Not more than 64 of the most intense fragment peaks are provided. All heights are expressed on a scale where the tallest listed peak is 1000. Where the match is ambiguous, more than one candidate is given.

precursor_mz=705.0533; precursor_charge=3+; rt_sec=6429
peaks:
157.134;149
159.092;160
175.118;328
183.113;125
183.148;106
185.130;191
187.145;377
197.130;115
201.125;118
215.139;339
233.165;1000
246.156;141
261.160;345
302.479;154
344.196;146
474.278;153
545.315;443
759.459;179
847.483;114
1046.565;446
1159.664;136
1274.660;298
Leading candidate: FLTLVGAHDLGTETLAWLR, probability 0.90
PTMs: none; Elemental formula: C98H153N25O27; Monoisotopic mass: 2112.1368 Da; Error: +0.6 ppm; Matched intensity: 86%; Backbone bonds with an ion: 8 of 18; Measured neutral mass: 2112.138 Da; Stretches of unproven order: F1-L2, T3-H8, G11-E13, T14-L15, W17-L18
Ions assigned:
a2	233.165
y9	1046.565
y4	545.315
int. LT-CO	187.145
b2	261.160
int. LT	215.139
y1	175.118
y11	1274.660
int. LA	185.130
y6	759.459
imm W	159.092
y3	474.278
int. LA-CO	157.134
b3-H2O	344.196
y10	1159.664
int. LT-H2O	197.130

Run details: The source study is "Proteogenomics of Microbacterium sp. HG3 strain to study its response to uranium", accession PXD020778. This one is from Microbacterium sp. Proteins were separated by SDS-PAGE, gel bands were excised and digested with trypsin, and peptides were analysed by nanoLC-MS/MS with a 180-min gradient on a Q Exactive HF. Conditions of this sample: strain: HG3. Enzyme: trypsin. Instrument | Q Exactive HF.